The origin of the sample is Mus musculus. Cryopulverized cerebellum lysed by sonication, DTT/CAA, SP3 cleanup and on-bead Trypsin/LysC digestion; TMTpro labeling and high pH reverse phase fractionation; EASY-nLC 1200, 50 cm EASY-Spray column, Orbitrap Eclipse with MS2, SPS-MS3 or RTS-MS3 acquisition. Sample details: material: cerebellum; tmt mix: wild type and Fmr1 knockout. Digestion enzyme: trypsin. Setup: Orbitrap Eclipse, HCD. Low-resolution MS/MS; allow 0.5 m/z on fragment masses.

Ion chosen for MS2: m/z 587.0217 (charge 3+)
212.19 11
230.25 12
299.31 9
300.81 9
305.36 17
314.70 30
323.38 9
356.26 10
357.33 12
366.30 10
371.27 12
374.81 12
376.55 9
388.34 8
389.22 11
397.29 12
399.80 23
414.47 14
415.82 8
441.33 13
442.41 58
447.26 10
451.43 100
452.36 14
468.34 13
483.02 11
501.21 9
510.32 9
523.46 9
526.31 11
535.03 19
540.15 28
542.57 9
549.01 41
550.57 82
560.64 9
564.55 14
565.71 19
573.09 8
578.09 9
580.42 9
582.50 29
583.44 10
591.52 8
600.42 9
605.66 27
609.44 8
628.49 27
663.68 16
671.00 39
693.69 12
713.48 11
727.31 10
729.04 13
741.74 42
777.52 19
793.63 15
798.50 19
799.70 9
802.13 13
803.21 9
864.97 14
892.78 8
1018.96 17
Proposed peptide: [TMTpro]-HWLGPSNLVK[TMTpro]
Certainty: 99%
Theoretical neutral mass: 1758.0438 Da | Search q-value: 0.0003 | Protein match: Testican-1 (Spock1, Q62288) | Residues: 129-138 | Organism: Mus musculus | Order not fixed by the main ion series: P5-S6
Ion assignments: y1 +K[TMTpro] at 451.43; y2 +V at 550.57; y3 +L at 663.68; y4 +N at 777.52; y7 +GPS at 1018.96; b1 +[TMTpro]-H at 442.41; b2 +W at 628.49; b3 +L at 741.74; b4 +G at 798.50; b7++ +PSN at 549.01; b8++ +L at 605.66; a1 at 414.47; a2 at 600.42; y1 13C at 452.36; b4 13C at 799.70